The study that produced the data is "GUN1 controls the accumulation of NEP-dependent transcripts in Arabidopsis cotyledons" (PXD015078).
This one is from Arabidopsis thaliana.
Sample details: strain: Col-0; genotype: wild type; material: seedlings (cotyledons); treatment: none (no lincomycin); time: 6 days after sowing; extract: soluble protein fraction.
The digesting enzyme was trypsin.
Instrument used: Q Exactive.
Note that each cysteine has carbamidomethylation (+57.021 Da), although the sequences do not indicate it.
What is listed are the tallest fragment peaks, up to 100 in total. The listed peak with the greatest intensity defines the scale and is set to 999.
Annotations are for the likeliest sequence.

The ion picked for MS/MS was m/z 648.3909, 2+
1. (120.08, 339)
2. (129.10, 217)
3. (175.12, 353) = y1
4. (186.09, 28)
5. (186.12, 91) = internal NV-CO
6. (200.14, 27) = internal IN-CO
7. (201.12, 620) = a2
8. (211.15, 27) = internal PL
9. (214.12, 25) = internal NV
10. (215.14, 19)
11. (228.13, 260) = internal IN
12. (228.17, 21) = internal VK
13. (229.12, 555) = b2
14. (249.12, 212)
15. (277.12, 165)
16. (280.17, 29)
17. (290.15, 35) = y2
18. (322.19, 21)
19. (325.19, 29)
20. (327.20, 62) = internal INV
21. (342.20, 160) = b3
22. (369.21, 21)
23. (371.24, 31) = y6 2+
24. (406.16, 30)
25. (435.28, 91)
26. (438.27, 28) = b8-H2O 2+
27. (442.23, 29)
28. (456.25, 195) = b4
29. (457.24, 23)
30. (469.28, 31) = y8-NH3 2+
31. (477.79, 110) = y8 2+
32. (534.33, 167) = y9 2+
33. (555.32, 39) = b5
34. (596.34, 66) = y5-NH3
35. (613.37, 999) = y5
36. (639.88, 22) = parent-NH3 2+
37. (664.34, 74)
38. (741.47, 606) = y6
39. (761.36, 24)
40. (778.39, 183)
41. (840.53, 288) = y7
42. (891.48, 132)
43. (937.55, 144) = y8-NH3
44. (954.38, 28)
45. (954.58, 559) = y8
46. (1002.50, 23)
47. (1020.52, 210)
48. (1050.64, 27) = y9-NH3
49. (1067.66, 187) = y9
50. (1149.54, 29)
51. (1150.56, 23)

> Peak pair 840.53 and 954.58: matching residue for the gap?
The spacing comes out at 114.05. That corresponds to asparagine (N), residue mass 114.04.

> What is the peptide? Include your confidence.
1. DIINVKPLIDR - very high